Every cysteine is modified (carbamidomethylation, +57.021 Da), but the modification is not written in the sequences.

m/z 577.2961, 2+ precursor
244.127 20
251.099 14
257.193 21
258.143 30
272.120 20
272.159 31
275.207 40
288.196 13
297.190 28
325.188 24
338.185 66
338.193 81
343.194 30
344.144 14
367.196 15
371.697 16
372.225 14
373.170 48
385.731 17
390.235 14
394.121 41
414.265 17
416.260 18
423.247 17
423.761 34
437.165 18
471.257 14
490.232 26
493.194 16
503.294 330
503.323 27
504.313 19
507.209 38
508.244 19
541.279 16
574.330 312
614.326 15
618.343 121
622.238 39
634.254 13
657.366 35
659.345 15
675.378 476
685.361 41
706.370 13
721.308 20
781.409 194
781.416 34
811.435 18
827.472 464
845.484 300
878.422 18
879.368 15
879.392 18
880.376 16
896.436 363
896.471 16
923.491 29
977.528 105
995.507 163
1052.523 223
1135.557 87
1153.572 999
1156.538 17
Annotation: 275.207 -> y(2) | 390.235 -> y(3) | 503.323 -> y(4) | 618.343 -> y(5) | 781.409 -> y(6) | 896.436 -> y(7) | 995.507 -> y(8) | 1052.523 -> y(9) | 258.143 -> b(3) | 373.170 -> b(4) | 879.368 -> b(8) | 372.225 -> y(3)-H2O | 878.422 -> y(7)-H2O | 1153.572 -> parent | 344.144 -> int. DLD | 394.121 -> int. DYD | 493.194 -> int. VDYD | 507.209 -> int. DYDL | 880.376 -> b(8) isotope
Top hit: TGVDYDLDKK [0.90]
Chemical formula: C50H80N12O19
Monoisotopic mass: 1152.5663 Da
Error: +9.9 ppm
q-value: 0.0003
Protein: TonB-dependent receptor (CCNA_00858, A0A0H3C6P3)
Order taken from the database: none

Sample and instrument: This one is from Caulobacter vibrioides NA1000. Experimental condition: strain: NA1000; medium: PYE. Cleavage enzyme: trypsin. Instrument | timsTOF Pro.